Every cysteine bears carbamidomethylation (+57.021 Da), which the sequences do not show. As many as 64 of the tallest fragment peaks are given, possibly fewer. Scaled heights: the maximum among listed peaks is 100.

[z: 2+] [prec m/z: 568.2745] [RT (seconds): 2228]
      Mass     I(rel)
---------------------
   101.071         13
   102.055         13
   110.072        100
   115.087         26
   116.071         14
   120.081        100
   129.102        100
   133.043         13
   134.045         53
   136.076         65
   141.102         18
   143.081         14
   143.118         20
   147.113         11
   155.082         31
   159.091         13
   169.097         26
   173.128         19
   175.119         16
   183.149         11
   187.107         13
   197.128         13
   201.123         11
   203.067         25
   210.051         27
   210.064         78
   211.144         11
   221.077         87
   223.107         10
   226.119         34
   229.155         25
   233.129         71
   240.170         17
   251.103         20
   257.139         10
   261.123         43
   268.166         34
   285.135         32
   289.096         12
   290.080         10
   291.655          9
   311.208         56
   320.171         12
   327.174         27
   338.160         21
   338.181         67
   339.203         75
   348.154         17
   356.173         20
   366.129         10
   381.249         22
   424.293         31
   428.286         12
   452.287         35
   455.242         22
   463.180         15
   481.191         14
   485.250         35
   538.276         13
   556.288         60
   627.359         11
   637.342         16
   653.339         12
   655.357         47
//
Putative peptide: TVHFAVPYSD
Match probability: 0.99
Chemical formula: C53H74N12O16
Theoretical neutral mass: 1134.5346 Da
Precursor mass error: -0.1 ppm
Share of listed intensity explained: 45%
Backbone bonds with an ion: 7 of 9
Cleavage: one end was not made by the enzyme
Order not shown by the fragments: T1-V2, P7-Y8
Assignments:
y1 134.045
y2 221.077
y4 481.191
b2 201.123
b3 338.181
b4 485.250
b5 556.288
b6 655.357
y2-H2O 203.067
y3-H2O 366.129
y4-H2O 463.180
b3-H2O 320.171
b5-H2O 538.276
b6-H2O 637.342
a2 173.128
a6 627.359
internal-AVP 268.166
internal-PYS 348.154
internal-HFA 356.173
internal-VHFA 455.242
imm(H) 110.072
imm(F) 120.081
imm(Y) 136.076

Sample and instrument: The sample was obtained from Macrostomum lignano. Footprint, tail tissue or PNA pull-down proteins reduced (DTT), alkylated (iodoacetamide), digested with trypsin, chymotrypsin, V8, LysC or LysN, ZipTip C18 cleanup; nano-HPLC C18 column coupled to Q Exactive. Conditions of this sample: strain: DV1. Peptides were produced with trypsin as the protease. Spectra were recorded on Q Exactive using HCD fragmentation.